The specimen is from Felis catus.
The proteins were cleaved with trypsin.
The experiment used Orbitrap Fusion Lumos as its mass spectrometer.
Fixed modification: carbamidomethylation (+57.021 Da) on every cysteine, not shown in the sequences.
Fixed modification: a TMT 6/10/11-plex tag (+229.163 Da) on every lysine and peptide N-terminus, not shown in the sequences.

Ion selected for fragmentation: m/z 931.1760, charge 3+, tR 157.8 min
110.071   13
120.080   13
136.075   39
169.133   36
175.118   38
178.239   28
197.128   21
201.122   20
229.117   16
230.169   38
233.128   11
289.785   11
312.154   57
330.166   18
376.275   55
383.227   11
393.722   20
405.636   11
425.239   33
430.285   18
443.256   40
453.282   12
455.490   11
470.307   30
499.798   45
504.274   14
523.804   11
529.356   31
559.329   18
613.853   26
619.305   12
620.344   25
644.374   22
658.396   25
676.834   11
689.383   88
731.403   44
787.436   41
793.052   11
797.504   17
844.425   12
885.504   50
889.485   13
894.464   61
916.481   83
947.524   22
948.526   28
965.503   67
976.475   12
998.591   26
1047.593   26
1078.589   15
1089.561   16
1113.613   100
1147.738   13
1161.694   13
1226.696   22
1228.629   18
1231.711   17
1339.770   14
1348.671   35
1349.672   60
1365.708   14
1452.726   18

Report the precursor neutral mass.
Neutral mass = 3 × (m/z − 1.00728) = 2790.506 Da.

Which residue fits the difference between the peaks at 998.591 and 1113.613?
With a residue mass of 115.027, aspartate (D) matches the gap of 115.022.

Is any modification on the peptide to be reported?
No reportable modification.

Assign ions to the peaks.
136.075,Imm-Y
169.133,int(PV-CO)
175.118,y1
197.128,int(PV)
201.122,int(IS)
229.117,int(ID)
230.169,whole tag
312.154,int(DTL-H2O)
330.166,int(DTL)
383.227,int(SPVV)
425.239,int(PVID)
430.285,b2
453.282,y4-NH3
470.307,y4
529.356,b3
644.374,y6
689.383,b4
731.403,y7
885.504,b6
894.464,y8
965.503,y9
998.591,b7
1078.589,y10
1113.613,b8
1226.696,b9
1339.770,b10
1348.671,y13-NH3
1365.708,y13
1452.726,y14

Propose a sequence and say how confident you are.
TVVCPVIDIISADTLAYSSSPVVR [99%]

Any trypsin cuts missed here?
None.

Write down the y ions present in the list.
y1, y4, y6, y7, y8, y9, y10, y13 and y14.